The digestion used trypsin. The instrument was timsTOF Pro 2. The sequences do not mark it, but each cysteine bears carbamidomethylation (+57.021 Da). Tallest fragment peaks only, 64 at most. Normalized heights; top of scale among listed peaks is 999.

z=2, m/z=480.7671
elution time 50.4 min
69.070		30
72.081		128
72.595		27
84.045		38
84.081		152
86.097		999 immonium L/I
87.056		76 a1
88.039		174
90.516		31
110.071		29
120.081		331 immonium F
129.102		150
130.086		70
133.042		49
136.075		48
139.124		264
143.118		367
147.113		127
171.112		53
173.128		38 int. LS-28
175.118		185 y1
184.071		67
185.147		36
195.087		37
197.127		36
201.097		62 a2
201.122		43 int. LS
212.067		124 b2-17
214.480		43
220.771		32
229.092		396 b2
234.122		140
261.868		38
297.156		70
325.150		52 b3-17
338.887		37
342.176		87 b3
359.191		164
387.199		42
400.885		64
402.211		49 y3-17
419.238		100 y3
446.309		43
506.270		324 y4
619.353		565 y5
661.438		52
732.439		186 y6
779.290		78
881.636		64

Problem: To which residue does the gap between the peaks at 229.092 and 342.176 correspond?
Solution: Gap: 113.084 | Match: leucine or isoleucine (L/I) | Residue mass: 113.084

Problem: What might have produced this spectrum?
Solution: NNILSPFR (confidence 0.99)

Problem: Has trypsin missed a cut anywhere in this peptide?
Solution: No.